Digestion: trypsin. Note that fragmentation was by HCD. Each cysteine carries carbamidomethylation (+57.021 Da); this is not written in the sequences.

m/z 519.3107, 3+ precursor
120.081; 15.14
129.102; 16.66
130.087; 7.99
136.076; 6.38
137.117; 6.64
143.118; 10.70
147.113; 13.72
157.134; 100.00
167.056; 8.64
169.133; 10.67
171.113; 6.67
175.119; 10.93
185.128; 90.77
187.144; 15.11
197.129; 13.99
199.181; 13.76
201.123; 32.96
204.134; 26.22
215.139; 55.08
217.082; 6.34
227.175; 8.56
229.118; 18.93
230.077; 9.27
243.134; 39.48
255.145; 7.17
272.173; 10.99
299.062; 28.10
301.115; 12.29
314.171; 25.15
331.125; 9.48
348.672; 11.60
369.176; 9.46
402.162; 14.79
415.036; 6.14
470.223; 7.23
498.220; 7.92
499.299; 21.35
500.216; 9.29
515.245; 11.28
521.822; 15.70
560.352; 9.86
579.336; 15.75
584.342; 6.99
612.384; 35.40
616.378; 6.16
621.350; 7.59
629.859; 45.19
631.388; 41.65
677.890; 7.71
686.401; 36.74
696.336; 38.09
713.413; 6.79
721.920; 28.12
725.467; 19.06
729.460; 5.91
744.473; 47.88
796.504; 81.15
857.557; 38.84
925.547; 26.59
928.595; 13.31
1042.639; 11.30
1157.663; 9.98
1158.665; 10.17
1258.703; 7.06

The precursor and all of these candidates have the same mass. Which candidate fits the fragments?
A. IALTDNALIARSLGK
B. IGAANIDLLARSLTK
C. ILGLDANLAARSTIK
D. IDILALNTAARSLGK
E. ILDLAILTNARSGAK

Answer: A

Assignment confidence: 99%
Explained peaks:
- a2, 157.13
- b2, 185.13
- internal-LT, 215.14
- y7, 744.47
- y12^2, 629.86
- y6, 631.39
- y8, 857.56
- y13^2, 686.40
- internal-SL, 201.12
- y14^2, 721.92
- y2, 204.13
- y1-H2O, 129.10
- y11^2, 579.34
- y10^2, 521.82
- internal-LT-CO, 187.14
- internal-TDNA, 402.16
- internal-LT-H2O, 197.13
- internal-LI-CO, 199.18
- y1, 147.11
- y9, 928.60
- internal-DNA, 301.12
- y10, 1042.64
- internal-LG-CO, 143.12
- y11 iso1, 1158.67
- y11, 1157.66
- y5, 560.35
- internal-TDN, 331.13
- internal-DN, 230.08
- internal-LI, 227.18
- y1-NH3, 130.09
- y13-NH3^2, 677.89
- y12-NH3^2, 621.35
- y12, 1258.70
- y14-NH3^2, 713.41
- internal-LG, 171.11
- internal-TD, 217.08
Likely also present: IEALLNLPR (2+, m/z 519.82): y1 175.12, b2 243.13, y2 272.17, b3 314.17, y4 499.30, y5 612.38, y6 725.47, y7 796.50, y8 925.55